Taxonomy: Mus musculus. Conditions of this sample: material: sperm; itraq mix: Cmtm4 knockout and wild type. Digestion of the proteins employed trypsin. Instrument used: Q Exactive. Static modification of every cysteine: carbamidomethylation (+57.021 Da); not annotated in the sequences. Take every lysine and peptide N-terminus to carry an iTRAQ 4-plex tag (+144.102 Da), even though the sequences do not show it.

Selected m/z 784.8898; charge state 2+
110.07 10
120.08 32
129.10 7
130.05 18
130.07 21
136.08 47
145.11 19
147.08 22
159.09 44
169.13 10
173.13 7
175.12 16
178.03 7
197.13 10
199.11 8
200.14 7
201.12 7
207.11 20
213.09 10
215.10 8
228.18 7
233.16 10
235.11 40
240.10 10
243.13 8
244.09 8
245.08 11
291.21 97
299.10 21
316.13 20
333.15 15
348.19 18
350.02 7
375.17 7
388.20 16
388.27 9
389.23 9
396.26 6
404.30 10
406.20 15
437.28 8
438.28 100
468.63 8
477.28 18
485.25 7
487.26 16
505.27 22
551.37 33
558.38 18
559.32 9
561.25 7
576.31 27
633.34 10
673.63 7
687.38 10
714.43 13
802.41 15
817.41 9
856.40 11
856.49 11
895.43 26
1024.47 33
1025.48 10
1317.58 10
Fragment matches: y(1) +Q 147.08; y(2) +W 333.15; b(3) +SSS 406.20; b(4) +V 505.27; b(5) +A 576.31; b(6) +G 633.34; b(8) +FD 895.43; b(9) +E 1024.47; y(1)-NH3 130.05; y(2)-NH3 316.13; b(3)-H2O 388.20; b(4)-H2O 487.26; a(4) 477.28; F immonium 120.08; W immonium 159.09; whole tag 145.11
Match: SSSVAGFDELVWQ [high]
Elemental formula: C68[13C]3H105N16[15N]O23; Monoisotopic mass: 1567.7640 Da; Mass error: +0.7 ppm; Cleavages seen: 8 of 12; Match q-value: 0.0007